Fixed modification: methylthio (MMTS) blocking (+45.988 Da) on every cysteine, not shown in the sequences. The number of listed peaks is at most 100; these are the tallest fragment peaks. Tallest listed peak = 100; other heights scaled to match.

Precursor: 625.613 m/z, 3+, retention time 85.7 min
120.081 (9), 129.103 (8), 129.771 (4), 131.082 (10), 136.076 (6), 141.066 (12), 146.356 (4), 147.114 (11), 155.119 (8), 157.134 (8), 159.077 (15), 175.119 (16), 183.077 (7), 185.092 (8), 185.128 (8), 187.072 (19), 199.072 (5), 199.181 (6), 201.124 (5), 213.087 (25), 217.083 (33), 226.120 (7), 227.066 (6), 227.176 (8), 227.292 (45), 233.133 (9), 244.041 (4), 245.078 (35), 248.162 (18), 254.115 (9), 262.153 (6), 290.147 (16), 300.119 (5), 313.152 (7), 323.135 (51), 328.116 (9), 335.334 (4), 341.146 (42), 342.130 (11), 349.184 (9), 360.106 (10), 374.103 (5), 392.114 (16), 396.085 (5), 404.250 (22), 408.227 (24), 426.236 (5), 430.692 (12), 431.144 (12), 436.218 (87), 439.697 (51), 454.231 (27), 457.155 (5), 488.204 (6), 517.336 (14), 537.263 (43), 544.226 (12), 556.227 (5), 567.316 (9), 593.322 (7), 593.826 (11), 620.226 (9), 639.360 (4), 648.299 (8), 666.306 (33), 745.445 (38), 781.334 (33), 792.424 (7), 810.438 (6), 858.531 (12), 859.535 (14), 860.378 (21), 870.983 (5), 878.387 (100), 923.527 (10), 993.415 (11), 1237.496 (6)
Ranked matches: {"[-17.0265]-QAASLLADEDPDETSSSR": "almost certain, 99%"}
Formula: C75H119N21O35 | Backbone bonds with an ion: 15 of 17 | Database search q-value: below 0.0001 | Residues the ladder does not order: Q1-A2, D8-E9
Annotation: y1 = 175.119 | y2 = 262.153 | y3 = 349.184 | y4 = 436.218 | y5 = 537.263 | y6 = 666.306 | y7 = 781.334 | y8 = 878.387 | y8(2+) = 439.697 | y9 = 993.415 | y11 = 1237.496 | b2 = 183.077 | b3 = 254.115 | b4 = 341.146 | b5 = 454.231 | b6 = 567.316 | y6-18 = 648.299 | y8-18 = 860.378 | y8-18(2+) = 430.692 | y9-18(2+) = 488.204 | b4-18 = 323.135 | a3 = 226.120 | a4 = 313.152 | a5 = 426.236 | internal-AS-28 = 131.082 | internal-AS-18 = 141.066 | internal-LA-28 = 157.134 | internal-AS = 159.077 | internal-DP-28 = 185.092 | internal-LA = 185.128 | internal-AD = 187.072 | internal-LL-28 = 199.181 | internal-SL = 201.124 | internal-DP = 213.087 | internal-DE-28 = 217.083 | internal-DE-18 = 227.066 | internal-LL = 227.176 | internal-DE = 245.078 | internal-DPD = 328.116 | internal-EDP = 342.130 | internal-DED = 360.106 | internal-ADED = 431.144 | internal-DEDP = 457.155

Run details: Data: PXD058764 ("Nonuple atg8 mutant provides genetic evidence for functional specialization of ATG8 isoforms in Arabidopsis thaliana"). Sample: Arabidopsis thaliana. The proteins were cleaved with trypsin. Acquisition details: instrument Orbitrap Exploris 480, fragmentation HCD.